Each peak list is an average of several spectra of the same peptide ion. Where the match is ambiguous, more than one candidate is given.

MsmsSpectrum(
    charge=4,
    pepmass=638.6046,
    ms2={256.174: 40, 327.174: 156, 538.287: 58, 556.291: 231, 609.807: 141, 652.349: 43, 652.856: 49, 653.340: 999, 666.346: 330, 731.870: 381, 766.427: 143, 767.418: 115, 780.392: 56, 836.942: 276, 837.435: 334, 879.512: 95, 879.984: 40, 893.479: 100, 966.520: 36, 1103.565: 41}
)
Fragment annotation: 256.17 [b2+], 327.17 [y5++], 538.29 [y4-H2O+], 556.29 [y4+], 609.81 [b11++], 653.34 [y5+], 666.35 [b12++], 731.87 [b13++], 766.43 [y6+], 767.42 [y6+ iso1], 780.39 [b14++], 836.94 [b15++], 837.44 [b15++ iso1], 893.48 [b16++], 966.52 [b9+], 1103.57 [b10+]
Likeliest peptide: RVPQLDVASHDIMPILLPPFHR
Estimated probability: 99%
Next best: none close
Modified residues: none
Molecular formula: C117H187N33O29S

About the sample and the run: Sample source (organism): Zea mays. Fragmentation | CID.